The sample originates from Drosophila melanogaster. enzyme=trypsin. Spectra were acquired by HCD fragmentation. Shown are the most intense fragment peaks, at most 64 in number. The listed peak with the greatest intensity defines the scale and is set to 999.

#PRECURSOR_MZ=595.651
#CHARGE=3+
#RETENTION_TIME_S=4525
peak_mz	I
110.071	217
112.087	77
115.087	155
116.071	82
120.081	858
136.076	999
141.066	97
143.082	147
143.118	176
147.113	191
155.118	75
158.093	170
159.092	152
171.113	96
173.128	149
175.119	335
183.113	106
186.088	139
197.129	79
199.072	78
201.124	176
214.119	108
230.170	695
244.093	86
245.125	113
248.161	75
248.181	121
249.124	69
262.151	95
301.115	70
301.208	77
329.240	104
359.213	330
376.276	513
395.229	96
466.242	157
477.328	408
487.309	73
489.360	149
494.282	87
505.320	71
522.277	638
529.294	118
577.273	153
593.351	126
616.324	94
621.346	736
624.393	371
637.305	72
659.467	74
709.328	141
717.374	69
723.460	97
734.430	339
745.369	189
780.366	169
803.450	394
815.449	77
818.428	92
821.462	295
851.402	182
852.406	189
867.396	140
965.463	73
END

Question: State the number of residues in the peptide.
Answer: It contains 14 residues.

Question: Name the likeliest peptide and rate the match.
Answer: [TMT6plex]-EYVLSLAADQGFSR [99%]

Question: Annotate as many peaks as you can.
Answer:
* 112.087 = Imm-R-NH3
* 115.087 = internal-AA-CO
* 120.081 = Imm-F
* 136.076 = Imm-Y
* 143.082 = internal-AA
* 158.093 = y1-NH3
* 173.128 = internal-LS-CO
* 175.119 = y1
* 183.113 = internal-LS-H2O
* 186.088 = internal-QG
* 201.124 = internal-LS
* 230.170 = tag ion
* 244.093 = internal-DQ
* 245.125 = y2-NH3
* 262.151 = y2
* 301.115 = internal-DQG
* 359.213 = b1
* 466.242 = y4
* 494.282 = a2
* 522.277 = b2
* 577.273 = y5-NH3
* 593.351 = a3
* 621.346 = b3
* 709.328 = y6
* 734.430 = b4
* 780.366 = y7
* 803.450 = b5-H2O
* 821.462 = b5
* 851.402 = y8
* 852.406 = y8 13C

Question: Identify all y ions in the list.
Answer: y1, y2, y4, y6, y7 and y8.

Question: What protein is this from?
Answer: WD repeat-containing protein 89 (Dmel\CG12134, Q7JZ37), residues 57 to 70.